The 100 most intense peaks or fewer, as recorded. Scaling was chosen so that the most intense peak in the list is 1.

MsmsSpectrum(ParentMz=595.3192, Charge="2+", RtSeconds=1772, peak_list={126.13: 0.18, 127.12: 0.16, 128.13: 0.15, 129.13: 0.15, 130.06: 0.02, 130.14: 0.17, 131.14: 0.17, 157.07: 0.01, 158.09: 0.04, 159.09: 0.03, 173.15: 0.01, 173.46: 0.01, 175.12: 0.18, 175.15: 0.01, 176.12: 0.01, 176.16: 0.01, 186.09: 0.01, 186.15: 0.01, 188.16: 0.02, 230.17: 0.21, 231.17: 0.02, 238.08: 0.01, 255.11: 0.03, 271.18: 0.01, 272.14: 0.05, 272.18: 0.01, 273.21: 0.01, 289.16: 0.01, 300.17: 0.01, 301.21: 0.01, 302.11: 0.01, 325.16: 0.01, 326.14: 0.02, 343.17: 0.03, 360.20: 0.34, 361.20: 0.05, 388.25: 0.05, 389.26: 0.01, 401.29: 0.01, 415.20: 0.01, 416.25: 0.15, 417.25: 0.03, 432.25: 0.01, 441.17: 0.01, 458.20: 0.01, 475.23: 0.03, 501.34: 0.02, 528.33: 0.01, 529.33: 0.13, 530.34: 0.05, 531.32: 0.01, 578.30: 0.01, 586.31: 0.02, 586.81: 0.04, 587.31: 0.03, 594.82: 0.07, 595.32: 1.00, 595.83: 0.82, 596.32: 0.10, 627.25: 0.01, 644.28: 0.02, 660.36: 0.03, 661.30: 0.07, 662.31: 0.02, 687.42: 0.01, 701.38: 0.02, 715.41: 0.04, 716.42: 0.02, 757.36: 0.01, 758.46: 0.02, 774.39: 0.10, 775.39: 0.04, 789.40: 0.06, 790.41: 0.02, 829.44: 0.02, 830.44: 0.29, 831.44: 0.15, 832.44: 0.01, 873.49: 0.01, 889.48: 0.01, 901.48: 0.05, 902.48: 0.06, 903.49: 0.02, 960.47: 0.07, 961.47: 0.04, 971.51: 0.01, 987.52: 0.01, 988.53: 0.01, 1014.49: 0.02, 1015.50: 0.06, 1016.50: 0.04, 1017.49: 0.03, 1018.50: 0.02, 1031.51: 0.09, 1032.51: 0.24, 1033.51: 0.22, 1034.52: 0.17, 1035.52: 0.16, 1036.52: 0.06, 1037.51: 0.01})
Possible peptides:
* [+229.1629]-WIWDANR, confident, 99%
Theoretical neutral mass: 1188.6243 Da | Matched intensity: 47% | Backbone bonds with an ion: 6 of 6 | Observed mass: 1188.624 Da
Annotated peaks: 126.13 is reporter ion, 127.12 is reporter ion, 128.13 is reporter ion, 129.13 is reporter ion, 130.14 is reporter ion, 131.14 is reporter ion, 158.09 is y(1)-NH3, 159.09 is imm. W, 175.12 is y(1), 176.12 is y(1) isotope, 186.09 is AN internal, 230.17 is whole tag, 231.17 is whole tag isotope, 272.14 is y(2)-NH3, 272.18 is IW-CO internal, 289.16 is y(2), 300.17 is IW internal, 302.11 is WD internal, 343.17 is y(3)-NH3, 360.20 is y(3), 361.20 is y(3) isotope, 388.25 is a(1), 389.26 is a(1) isotope, 415.20 is IWD internal, 416.25 is b(1), 417.25 is b(1) isotope, 458.20 is y(4)-NH3, 475.23 is y(4), 501.34 is a(2), 529.33 is b(2), 530.34 is b(2) isotope, 586.31 is precursor-H2O 2+, 586.81 is precursor-NH3 2+, 587.31 is precursor-NH3 2+ isotope, 644.28 is y(5)-NH3, 661.30 is y(5), 662.31 is y(5) isotope, 687.42 is a(3), 715.41 is b(3), 716.42 is b(3) isotope, 757.36 is y(6)-NH3, 774.39 is y(6), 775.39 is y(6) isotope, 830.44 is b(4), 831.44 is b(4) isotope, 832.44 is b(4) 2nd isotope, 901.48 is b(5)
Another precursor seems to contribute: [+229.1629]-AMVEELLR, charge 2, m/z 595.34; its peaks: 401.29 is y(3), 432.25 is b(2), 531.32 is b(3), 660.36 is b(4), 789.40 is b(5), 889.48 is y(7), 902.48 is b(6)

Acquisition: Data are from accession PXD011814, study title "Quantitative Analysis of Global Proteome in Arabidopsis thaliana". The sample derives from Arabidopsis thaliana. Experimental condition: material: seedling. The peptides come from proteins digested with trypsin. Run on Q Exactive, fragmented with HCD.